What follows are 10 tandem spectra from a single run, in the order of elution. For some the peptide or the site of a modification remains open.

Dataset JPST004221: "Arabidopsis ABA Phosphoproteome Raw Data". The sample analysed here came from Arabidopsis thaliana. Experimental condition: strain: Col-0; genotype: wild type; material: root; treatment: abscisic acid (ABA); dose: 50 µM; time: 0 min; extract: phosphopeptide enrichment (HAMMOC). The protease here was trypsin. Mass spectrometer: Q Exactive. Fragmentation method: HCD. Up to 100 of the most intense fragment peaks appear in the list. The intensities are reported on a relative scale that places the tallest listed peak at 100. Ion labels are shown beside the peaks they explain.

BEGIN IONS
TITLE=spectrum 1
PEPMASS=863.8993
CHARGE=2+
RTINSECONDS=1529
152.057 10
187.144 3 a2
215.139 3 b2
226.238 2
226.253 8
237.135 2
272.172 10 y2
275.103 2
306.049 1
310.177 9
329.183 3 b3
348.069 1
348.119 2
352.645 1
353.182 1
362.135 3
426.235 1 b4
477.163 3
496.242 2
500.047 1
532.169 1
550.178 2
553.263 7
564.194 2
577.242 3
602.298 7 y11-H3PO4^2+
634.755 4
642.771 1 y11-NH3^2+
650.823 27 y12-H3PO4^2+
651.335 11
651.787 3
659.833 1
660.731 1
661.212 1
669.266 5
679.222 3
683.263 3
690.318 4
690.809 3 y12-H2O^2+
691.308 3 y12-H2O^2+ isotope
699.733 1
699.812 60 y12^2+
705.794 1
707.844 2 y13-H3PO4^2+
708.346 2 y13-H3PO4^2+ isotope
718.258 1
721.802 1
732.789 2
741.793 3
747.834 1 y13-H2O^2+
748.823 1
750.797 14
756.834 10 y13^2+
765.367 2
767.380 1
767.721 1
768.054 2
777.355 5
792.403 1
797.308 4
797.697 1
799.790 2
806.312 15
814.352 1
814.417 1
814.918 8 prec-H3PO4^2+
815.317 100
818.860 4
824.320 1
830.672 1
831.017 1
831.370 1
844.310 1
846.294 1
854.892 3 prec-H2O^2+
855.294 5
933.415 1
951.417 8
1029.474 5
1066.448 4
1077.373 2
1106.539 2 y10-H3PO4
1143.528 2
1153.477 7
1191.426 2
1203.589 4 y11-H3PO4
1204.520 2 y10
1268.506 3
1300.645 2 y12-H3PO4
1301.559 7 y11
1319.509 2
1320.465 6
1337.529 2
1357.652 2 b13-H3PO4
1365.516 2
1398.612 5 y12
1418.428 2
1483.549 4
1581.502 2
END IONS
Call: TLNPPPSQQTSHS[+79.9663]PR (prob. 0.60) / TLNPPPSQQTS[+79.9663]HSPR (prob. 0.15) / TLNPPPSQQT[+79.9663]SHSPR (prob. 0.05) / something else (prob. 0.20)
The peaks do not settle the modification site.

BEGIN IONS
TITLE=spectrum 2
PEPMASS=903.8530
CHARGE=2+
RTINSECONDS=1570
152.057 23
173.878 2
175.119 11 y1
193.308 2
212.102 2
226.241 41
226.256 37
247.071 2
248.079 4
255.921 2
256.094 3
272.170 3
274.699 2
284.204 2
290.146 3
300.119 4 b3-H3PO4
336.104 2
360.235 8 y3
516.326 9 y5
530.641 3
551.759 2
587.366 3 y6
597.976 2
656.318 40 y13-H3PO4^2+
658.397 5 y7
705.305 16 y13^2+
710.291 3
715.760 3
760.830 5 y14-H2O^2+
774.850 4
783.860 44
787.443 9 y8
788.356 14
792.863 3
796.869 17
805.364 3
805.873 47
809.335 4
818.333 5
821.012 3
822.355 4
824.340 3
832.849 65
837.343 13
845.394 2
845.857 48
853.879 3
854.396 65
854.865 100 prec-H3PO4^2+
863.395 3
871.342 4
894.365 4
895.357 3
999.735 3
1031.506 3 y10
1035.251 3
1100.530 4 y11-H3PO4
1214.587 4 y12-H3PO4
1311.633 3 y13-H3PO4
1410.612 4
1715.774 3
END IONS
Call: T[+79.9663]SEPNS[+79.9663]EDEAAGVGKR (prob. 0.60) / TS[+79.9663]EPNS[+79.9663]EDEAAGVGKR (prob. 0.40)
The peaks do not settle the modification site.

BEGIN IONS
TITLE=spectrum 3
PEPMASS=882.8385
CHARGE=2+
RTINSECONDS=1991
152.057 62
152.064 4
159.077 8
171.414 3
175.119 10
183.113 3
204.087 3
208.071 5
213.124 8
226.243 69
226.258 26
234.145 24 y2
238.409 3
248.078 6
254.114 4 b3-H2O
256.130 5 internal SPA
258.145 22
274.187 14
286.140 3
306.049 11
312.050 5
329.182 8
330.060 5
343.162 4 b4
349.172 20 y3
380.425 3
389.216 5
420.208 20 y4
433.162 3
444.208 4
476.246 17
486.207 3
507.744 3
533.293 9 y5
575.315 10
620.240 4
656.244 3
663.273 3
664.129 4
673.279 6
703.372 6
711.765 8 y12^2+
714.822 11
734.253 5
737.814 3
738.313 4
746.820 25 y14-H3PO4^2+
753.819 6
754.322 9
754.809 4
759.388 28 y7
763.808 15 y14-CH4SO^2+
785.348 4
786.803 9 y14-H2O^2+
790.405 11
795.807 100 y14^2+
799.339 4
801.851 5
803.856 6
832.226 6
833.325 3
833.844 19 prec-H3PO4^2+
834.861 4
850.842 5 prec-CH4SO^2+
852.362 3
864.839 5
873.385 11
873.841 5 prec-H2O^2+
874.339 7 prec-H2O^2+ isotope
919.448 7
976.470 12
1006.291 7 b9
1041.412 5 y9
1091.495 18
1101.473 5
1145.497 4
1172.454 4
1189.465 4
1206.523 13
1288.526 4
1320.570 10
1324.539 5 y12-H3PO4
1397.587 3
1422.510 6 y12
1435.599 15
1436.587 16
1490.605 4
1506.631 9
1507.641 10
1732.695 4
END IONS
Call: SSPASM[+15.9949]M[+15.9949]S[+79.9663]DPELADSK (prob. 0.95)
Modified residues: oxidation on M6, oxidation on M7 and phosphorylation on S8
Cleavages seen: 8 of 15
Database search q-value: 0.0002
Order not shown by the fragments: P3-A4, S5-M7, S8-D9, P10-E11, S15-K16

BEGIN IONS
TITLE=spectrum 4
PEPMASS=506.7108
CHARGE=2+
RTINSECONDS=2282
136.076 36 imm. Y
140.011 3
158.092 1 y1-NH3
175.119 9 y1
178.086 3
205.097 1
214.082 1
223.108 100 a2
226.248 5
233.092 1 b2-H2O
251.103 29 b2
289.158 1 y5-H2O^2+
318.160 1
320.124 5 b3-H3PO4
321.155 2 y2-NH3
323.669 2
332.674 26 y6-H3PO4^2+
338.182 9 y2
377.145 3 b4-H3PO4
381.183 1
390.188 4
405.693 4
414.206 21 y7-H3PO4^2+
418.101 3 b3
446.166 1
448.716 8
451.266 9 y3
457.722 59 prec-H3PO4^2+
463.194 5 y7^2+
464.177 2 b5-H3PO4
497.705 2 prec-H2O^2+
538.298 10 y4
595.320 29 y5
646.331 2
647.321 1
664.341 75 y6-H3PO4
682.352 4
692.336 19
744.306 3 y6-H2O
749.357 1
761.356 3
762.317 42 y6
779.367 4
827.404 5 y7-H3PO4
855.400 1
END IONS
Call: SYS[+79.9663]GSLYR (prob. 0.99)
Modified residues: phosphorylation on S3
Cleavages seen: 7 of 7
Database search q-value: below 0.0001
Order not shown by the fragments: none

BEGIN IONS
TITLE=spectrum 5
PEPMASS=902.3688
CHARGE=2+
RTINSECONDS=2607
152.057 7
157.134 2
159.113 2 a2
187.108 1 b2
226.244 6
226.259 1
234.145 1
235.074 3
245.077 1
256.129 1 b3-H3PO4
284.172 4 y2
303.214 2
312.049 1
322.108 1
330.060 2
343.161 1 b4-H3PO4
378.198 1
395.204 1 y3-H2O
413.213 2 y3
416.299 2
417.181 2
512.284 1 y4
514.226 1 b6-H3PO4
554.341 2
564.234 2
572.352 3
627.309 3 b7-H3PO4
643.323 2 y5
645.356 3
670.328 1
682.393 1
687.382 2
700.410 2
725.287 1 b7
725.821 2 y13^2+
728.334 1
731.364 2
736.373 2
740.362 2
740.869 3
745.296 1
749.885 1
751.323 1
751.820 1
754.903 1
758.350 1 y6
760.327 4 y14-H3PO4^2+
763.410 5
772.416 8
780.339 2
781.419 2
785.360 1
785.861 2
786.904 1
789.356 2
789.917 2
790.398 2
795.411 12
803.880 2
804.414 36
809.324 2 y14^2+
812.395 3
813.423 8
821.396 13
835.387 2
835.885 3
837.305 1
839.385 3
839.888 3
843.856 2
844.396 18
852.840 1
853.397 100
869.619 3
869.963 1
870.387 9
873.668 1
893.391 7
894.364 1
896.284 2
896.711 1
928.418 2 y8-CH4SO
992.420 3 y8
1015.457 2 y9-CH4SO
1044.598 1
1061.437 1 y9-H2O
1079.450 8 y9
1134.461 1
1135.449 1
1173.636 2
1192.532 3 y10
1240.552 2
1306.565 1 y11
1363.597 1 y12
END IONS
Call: SVS[+79.9663]SGNLSSM[+15.9949]DMVEHK (prob. 0.85) / something else (prob. 0.15)
Modified residues: phosphorylation on S3 and oxidation on M10
Cleavages seen: 12 of 15
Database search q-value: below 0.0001
Order not shown by the fragments: S1-V2, S9-M10, H15-K16

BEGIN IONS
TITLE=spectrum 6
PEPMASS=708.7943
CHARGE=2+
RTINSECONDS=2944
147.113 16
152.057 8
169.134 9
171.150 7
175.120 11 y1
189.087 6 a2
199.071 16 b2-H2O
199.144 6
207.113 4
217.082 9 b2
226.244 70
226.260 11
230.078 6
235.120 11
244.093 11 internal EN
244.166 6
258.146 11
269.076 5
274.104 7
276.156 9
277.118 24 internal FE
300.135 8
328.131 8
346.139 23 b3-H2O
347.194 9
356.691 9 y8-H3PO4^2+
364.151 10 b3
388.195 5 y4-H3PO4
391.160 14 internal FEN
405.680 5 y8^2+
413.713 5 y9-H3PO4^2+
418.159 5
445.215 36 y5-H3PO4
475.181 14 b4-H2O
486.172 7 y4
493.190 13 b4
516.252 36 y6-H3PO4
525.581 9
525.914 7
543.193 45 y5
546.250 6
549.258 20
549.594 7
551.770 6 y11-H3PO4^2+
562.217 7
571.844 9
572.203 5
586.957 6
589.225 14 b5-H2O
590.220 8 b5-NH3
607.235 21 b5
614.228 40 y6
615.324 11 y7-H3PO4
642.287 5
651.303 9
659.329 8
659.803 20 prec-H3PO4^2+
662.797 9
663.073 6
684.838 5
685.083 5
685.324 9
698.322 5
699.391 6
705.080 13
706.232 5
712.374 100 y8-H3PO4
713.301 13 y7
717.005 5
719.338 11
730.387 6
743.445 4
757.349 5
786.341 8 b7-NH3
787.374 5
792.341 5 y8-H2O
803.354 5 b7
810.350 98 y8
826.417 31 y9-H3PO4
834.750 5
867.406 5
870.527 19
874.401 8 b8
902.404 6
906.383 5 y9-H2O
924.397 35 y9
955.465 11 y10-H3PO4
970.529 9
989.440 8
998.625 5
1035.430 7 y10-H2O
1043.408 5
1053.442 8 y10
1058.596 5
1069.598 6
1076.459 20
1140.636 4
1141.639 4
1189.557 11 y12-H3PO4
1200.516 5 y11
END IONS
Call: ESFENPVAGSGS[+79.9663]R (prob. 0.70) / ESFENPVAGS[+79.9663]GSR (prob. 0.30)
The peaks do not settle the modification site.

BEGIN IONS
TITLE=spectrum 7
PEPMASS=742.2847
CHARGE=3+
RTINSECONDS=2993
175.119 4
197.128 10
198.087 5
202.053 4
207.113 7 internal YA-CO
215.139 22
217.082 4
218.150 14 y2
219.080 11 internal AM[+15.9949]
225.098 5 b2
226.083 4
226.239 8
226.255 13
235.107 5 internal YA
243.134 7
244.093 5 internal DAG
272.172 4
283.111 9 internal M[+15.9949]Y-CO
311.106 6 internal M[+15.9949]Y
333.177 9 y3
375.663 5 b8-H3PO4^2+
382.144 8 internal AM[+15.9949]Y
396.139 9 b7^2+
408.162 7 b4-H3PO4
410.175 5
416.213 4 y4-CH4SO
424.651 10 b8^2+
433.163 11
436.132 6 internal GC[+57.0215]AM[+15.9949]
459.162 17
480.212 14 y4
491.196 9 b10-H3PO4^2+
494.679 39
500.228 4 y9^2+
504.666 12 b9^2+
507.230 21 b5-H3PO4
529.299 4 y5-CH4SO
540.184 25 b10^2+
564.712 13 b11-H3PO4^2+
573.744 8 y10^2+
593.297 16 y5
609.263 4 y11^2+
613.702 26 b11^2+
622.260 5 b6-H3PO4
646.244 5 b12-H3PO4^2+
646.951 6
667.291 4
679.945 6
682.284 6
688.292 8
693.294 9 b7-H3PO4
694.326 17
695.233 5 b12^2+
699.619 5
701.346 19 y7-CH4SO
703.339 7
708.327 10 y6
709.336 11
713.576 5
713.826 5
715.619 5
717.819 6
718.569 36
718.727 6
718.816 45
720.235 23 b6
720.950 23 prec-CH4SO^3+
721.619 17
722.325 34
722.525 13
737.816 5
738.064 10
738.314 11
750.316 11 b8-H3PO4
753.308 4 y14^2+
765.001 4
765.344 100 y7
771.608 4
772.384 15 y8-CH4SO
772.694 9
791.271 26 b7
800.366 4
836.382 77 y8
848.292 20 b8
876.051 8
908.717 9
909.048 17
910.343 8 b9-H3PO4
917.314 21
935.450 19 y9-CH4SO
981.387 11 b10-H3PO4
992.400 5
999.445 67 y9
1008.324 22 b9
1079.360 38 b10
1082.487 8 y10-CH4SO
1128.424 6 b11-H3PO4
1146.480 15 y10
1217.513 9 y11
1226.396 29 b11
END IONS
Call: HSNS[+79.9663]VDAGC[+57.0215]AM[+15.9949]YAGDIM[+15.9949]DAK (prob. 0.90) / HS[+79.9663]NSVDAGC[+57.0215]AM[+15.9949]YAGDIM[+15.9949]DAK (prob. 0.10)
The peaks do not settle the modification site.
Modified residues: phosphorylation on S4, carbamidomethylation on C9, oxidation on M11 and oxidation on M17
Cleavages seen: 14 of 19
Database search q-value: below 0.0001
Order not shown by the fragments: H1-S2, N3-D6, A19-K20

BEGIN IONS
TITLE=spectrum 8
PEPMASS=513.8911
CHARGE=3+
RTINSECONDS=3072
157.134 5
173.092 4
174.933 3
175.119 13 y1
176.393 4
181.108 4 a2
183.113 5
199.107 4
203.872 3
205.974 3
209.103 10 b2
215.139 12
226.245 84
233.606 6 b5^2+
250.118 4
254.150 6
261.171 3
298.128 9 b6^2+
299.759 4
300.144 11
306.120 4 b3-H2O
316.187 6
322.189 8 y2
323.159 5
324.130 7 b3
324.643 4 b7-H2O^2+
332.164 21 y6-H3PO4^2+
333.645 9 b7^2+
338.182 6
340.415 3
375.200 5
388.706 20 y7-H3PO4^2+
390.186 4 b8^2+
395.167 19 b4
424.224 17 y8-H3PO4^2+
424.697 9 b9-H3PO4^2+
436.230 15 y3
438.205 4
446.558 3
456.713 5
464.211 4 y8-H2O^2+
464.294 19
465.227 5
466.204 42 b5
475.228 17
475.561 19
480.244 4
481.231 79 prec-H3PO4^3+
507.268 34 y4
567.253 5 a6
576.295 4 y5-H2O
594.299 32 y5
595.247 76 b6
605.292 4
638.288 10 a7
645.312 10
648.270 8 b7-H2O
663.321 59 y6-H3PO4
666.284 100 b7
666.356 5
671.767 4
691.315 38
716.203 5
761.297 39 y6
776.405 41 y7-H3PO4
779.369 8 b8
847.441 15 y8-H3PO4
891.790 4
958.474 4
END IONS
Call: HADAAEALS[+79.9663]SANFR (prob. 0.99)
Modified residues: phosphorylation on S9
Cleavages seen: 12 of 13
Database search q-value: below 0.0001
Order not shown by the fragments: H1-A2

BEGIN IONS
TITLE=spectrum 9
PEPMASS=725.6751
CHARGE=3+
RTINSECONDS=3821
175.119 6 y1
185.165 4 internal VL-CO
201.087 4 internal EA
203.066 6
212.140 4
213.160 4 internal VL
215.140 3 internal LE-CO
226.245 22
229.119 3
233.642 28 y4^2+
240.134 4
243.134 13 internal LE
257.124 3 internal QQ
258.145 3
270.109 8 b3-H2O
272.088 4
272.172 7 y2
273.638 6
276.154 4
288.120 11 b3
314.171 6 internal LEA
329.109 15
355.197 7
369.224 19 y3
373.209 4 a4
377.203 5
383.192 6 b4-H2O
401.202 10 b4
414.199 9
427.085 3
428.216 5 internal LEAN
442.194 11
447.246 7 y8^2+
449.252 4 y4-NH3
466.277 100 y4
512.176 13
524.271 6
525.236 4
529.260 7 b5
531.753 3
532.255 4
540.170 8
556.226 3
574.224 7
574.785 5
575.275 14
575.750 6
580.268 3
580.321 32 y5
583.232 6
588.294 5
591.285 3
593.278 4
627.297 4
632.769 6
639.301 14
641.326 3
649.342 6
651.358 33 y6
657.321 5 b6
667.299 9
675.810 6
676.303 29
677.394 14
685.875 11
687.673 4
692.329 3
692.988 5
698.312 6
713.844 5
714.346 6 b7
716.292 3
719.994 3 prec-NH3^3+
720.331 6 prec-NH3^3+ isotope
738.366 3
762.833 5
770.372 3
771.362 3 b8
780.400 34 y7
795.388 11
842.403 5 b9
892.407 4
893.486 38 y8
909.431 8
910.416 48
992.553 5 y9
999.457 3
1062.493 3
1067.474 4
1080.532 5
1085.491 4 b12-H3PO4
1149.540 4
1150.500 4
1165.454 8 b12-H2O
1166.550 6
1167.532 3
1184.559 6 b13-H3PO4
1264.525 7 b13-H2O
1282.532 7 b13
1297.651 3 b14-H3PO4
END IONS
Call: ESAIQQGGAS[+79.9663]SSVLEANPPPR (prob. 0.70) / ESAIQQGGASS[+79.9663]SVLEANPPPR (prob. 0.25)
The peaks do not settle the modification site.

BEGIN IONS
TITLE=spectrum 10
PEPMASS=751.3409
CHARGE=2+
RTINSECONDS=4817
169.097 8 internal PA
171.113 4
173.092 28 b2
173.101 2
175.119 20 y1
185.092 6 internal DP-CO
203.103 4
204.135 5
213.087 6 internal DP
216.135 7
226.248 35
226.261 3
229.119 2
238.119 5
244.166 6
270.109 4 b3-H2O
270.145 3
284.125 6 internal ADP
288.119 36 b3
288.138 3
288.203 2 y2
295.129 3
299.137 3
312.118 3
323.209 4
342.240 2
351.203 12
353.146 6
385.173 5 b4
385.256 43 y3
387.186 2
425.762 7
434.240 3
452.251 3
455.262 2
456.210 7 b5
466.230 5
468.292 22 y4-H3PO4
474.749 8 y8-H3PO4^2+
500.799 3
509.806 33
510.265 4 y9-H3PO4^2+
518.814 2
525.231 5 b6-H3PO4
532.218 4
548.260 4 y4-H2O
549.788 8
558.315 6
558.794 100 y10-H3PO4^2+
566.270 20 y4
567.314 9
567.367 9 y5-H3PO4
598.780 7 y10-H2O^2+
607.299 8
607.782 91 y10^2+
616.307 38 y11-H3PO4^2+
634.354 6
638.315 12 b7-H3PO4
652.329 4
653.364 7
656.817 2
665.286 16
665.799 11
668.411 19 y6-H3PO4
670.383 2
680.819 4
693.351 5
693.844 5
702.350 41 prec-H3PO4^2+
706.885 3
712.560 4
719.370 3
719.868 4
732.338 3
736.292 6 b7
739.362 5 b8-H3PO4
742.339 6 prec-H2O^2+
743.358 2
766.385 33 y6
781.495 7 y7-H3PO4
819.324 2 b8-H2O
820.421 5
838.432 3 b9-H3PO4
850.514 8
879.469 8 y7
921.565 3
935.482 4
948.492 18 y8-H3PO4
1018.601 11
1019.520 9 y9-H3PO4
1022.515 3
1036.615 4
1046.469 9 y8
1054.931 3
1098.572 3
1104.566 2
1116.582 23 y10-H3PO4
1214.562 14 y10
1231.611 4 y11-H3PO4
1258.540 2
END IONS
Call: TADPAS[+79.9663]LTVT[+79.9663]PIR (prob. 0.99)
Modified residues: phosphorylation on S6 and phosphorylation on T10
Cleavages seen: 10 of 12
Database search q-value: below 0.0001
Order not shown by the fragments: T1-A2, T8-V9